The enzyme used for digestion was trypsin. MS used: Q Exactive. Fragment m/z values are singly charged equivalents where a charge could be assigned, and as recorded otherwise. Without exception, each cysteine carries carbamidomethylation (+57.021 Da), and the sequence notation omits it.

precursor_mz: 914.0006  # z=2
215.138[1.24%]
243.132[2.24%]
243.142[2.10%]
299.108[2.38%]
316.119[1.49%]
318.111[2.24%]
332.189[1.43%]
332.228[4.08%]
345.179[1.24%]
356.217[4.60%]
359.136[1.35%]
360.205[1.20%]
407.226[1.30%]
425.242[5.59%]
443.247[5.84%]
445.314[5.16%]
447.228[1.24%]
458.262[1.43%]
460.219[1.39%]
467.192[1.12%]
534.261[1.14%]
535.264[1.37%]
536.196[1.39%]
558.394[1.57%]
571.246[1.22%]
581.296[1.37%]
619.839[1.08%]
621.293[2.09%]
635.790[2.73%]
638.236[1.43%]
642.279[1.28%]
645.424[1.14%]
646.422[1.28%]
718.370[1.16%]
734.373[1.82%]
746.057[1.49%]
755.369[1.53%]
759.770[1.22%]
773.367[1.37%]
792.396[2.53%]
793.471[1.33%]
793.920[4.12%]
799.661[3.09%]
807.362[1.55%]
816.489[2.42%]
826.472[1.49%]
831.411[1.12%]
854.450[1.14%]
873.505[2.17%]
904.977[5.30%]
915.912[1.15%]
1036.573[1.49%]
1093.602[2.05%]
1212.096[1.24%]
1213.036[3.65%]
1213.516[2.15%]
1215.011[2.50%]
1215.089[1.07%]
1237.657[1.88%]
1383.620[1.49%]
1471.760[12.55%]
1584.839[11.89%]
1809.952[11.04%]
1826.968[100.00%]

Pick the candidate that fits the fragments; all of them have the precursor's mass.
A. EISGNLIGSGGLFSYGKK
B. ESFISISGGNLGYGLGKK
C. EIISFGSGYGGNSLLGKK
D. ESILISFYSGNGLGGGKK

Option C. The number of matched b and y ions is 3 for A, 2 for B, 15 for C and 2 for D.

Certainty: very likely, 90%
Identified fragments: 332.228 is y_3, 445.314 is y_4, 558.394 is y_5, 645.424 is y_6, 816.489 is y_8, 873.505 is y_9, 1036.573 is y_10, 1093.602 is y_11, 1237.657 is y_13, 1471.760 is y_15, 1584.839 is y_16, 243.132 is b_2, 356.217 is b_3, 443.247 is b_4, 734.373 is b_7, 425.242 is b_4-18, 215.138 is a_2, 904.977 is prec-18^2+, 1826.968 is prec